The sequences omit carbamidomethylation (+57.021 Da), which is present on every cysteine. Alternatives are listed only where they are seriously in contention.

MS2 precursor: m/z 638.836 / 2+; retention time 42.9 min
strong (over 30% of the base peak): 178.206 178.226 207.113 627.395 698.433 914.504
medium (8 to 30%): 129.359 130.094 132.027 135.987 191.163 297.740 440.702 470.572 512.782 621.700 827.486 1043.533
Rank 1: SFQSEAPLK[GG]R (prob. 0.90)
Modified residues: a diglycine remnant of ubiquitin on K9 | Elemental formula: C55H89N17O18 | Cleavages seen: 4 of 9 | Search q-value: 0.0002 | Taxon: Homo sapiens | Precursor neutral mass: 1275.657 Da | Stretches of unproven order: S1-Q3, P7-R10
Ions assigned: 627.395 (y4) | 698.433 (y5 +A) | 827.486 (y6 +E) | 914.504 (y7 +S) | 512.782 (y8-H2O(2+)) | 207.113 (a2)

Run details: The sample was prepared from Homo sapiens. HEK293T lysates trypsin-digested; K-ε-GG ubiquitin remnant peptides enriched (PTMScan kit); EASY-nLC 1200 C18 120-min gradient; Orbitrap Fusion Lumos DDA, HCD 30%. Recorded for this sample: strain: HEK293T; material: cells; genotype: mysterin ATPase mutant (K2426A/K2775A) overexpression; extract: K-ε-GG ubiquitin remnant peptide enrichment. The protease used was trypsin. Recorded with HCD fragmentation (instrument: Orbitrap Fusion Lumos).